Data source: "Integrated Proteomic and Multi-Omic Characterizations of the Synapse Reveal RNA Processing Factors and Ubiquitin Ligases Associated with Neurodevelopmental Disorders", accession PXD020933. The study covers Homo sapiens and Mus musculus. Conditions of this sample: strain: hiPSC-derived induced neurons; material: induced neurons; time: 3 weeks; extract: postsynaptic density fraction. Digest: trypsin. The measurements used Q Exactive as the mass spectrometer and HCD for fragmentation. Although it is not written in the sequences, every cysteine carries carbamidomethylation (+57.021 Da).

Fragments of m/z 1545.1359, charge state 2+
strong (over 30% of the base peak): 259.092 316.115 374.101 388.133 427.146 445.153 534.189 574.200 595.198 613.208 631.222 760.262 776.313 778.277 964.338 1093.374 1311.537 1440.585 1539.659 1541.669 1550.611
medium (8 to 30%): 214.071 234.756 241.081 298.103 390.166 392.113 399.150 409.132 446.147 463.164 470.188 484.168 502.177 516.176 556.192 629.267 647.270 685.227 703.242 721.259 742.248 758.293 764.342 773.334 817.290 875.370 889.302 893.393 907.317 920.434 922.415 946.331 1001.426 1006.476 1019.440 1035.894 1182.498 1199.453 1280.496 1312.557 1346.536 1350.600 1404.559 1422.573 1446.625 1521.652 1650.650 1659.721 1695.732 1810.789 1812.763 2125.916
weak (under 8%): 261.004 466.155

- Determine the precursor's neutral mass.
  The neutral mass is 3088.257 Da, from (m/z − 1.00728) × 2.

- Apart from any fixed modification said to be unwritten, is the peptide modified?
  Yes, the following: oxidation on M3.

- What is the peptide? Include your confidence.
  EDM(ox)AALEKDYEEVGVDSVEGEGEEEGEE [0.99]

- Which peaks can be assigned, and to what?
  259.092 -> y2-H2O | 316.115 -> y3-H2O | 374.101 -> b3-H2O | 388.133 -> int. EEE | 392.113 -> b3 | 399.150 -> b4-CH4SO | 445.153 -> y4-H2O | 463.164 -> y4 | 470.188 -> b5-CH4SO | 516.176 -> b5-H2O | 534.189 -> b5 | 574.200 -> y5-H2O | 629.267 -> b6-H2O | 647.270 -> b6 | 703.242 -> y6-H2O | 721.259 -> y6 | 758.293 -> b7-H2O | 760.262 -> y7-H2O | 776.313 -> b7 | 778.277 -> y7 | 889.302 -> y8-H2O | 907.317 -> y8 | 946.331 -> y9-H2O | 964.338 -> y9 | 1001.426 -> b9-H2O | 1019.440 -> b9 | 1093.374 -> y10 | 1182.498 -> b10 | 1311.537 -> b11 | 1422.573 -> b12-H2O | 1440.585 -> b12 | 1521.652 -> b13-H2O | 1539.659 -> b13 | 1550.611 -> y15 | 1695.732 -> b15 | 1810.789 -> b16 | 2125.916 -> b19